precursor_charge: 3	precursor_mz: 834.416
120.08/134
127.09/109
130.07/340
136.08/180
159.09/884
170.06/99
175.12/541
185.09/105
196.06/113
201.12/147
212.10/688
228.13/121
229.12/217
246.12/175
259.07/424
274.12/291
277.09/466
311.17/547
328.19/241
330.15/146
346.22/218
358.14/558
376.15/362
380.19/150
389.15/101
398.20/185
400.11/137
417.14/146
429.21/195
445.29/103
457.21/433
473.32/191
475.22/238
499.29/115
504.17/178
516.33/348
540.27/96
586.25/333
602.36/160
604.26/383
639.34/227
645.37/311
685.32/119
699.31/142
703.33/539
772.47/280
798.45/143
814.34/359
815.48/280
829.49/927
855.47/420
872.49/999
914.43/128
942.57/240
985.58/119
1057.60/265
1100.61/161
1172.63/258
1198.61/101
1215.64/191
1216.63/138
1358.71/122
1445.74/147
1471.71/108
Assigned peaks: y8 872.49, imm. W 159.09, internal PN 212.10, b3-H2O 358.14, internal VPN 311.17, y1 175.12, b6 703.33, b2 277.09, b4-H2O 457.21, b2-H2O 259.07, y8-NH3 855.47, b5 604.26, b3 376.15, y4 516.33, b5-H2O 586.25, y5 645.37, internal SW 274.12, y7 815.48, internal VVE 328.19, b4 475.22, b6-CH4SO 639.34, y2 346.22, internal VE 229.12, y11 1215.64, internal PNVS 398.20, internal SWDD 504.17, internal SW-CO 246.12, y10 1100.61, internal VE-CO 201.12, internal WDD 417.14, y7-NH3 798.45, internal PNVSWD 699.31, b8 914.43, internal IGG 228.13, y9 985.58, b6-H2O 685.32, y4-NH3 499.29, y13-NH3 1471.71, y3 445.29, y11-NH3 1198.61, internal SWD 389.15, b5-CH4SO 540.27
Candidate: EM[Oxidation]VVEVPNVSWDDIGGLEAVK[Carbamyl]R
Probability correct: 90%
Mods: oxidation on M2 and carbamylation on K21
Calculated monoisotopic mass: 2500.2268 Da
Explained intensity: 72%
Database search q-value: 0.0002
Source protein: Cell division cycle protein 48 (PTSG_01991, F2TZJ8)
Residues: 463-484
Taxon: Salpingoeca rosetta
Observed mass: 2500.226 Da
Order taken from the database: E1-M2, P7-N8, V9-W11, G16-L17

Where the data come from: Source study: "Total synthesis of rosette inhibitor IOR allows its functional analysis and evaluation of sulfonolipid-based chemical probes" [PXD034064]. Protease: trypsin.